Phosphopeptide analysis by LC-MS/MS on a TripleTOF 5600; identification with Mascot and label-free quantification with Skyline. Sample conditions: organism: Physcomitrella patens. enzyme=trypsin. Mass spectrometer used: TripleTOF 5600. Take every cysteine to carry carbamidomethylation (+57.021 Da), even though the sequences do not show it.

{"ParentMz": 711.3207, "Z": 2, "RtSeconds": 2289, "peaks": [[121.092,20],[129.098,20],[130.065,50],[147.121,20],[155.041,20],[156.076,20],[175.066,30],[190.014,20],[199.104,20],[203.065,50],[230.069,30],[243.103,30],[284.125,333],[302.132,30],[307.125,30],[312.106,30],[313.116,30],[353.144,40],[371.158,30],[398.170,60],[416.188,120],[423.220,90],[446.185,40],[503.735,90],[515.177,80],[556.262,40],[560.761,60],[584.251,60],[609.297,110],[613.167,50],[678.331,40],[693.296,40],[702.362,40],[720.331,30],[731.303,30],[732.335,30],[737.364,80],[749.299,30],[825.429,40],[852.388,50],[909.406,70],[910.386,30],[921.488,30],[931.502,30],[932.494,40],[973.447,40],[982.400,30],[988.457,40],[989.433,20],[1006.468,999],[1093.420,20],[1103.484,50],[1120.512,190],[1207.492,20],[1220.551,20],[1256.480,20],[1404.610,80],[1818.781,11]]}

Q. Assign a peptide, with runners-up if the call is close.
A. {"DSVNPGDQWFEK": 0.99}

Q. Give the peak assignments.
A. 203.07 is b2; 284.13 is b3-H2O; 302.13 is b3; 398.17 is b4-H2O; 423.22 is y3; 503.74 is y8++; 560.76 is y9++; 609.30 is y4; 720.33 is y5-NH3; 737.36 is y5; 852.39 is y6; 909.41 is y7; 982.40 is b9-NH3; 988.46 is y8-H2O; 989.43 is y8-NH3; 1006.47 is y8; 1103.48 is y9-NH3; 1120.51 is y9

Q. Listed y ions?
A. y3, y4, y5, y6, y7, y8 and y9.

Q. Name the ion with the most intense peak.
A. The annotation at m/z 1006.468 is y8, which stands for the last 8 residues (PGDQWFEK), charge 1+.

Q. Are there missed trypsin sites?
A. The peptide contains none.

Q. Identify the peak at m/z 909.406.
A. It is y7 at m/z 909.406: the last 7 residues (GDQWFEK), charge 1+.